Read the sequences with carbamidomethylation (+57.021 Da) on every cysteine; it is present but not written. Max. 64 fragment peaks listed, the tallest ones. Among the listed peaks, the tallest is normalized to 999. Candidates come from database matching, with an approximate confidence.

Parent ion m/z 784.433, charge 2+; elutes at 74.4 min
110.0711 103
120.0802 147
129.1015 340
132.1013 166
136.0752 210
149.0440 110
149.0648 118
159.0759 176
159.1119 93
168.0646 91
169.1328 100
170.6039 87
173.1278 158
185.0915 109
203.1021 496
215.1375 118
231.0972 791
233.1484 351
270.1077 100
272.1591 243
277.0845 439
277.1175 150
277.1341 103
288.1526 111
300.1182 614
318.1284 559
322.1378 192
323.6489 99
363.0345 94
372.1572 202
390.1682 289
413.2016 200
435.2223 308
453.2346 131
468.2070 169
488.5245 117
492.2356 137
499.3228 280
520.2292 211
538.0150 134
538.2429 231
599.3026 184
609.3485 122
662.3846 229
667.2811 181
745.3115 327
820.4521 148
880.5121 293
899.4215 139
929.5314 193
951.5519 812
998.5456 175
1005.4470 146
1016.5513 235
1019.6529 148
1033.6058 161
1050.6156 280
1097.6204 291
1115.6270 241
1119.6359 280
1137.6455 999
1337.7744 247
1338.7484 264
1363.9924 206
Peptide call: TESISVAKISVYGTL
ID confidence: 99%
Modified residues: none; Formula: C70H118N16O24; Theoretical neutral mass: 1566.8505 Da; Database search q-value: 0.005; Protein match: Sialidase-1 (NEU1, Q99519); Residues: 401-415
Peak labels: [(132.1013, "y1+"), (136.0752, "immonium Y"), (159.0759, "internal GT"), (203.1021, "a2+"), (215.1375, "y2-H2O+"), (231.0972, "b2+"), (233.1484, "y2+"), (272.1591, "y3-H2O+"), (288.1526, "internal SIS"), (300.1182, "b3-H2O+"), (318.1284, "b3+"), (322.1378, "internal YGT"), (413.2016, "b4-H2O+"), (435.2223, "y4-H2O+"), (453.2346, "y4+"), (599.3026, "b6-H2O+"), (880.5121, "y8+"), (929.5314, "b9+"), (951.5519, "y9+"), (998.5456, "b10-H2O+"), (1016.5513, "b10+"), (1050.6156, "y10+"), (1097.6204, "b11-H2O+"), (1115.6270, "b11+"), (1119.6359, "y11-H2O+"), (1137.6455, "y11+"), (1337.7744, "y13+")]

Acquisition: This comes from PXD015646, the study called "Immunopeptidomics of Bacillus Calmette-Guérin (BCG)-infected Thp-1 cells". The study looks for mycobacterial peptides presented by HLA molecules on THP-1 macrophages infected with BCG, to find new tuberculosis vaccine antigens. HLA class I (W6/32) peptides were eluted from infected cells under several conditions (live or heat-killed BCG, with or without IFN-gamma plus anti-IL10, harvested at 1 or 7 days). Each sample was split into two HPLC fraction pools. PMA-differentiated THP-1 cells infected with BCG-GFP; lysis, immunoprecipitation with W6/32 (HLA class I), acid elution, RP-HPLC cleanup into two pooled fractions (odd/even); nanoLC-MS/MS on Orbitrap Fusion Lumos, HCD, searched with no enzyme specificity. The sample: organism: Homo sapiens infected with Mycobacterium bovis BCG; strain: THP-1; material: macrophage-like cells (PMA-differentiated); treatment: infection with BCG-GFP; extract: HLA class I-bound peptides (W6/32 immunoprecipitation); fraction: pooled odd HPLC fractions. Enzyme field: none; sample not digested. MS/MS acquired on Orbitrap Fusion Lumos.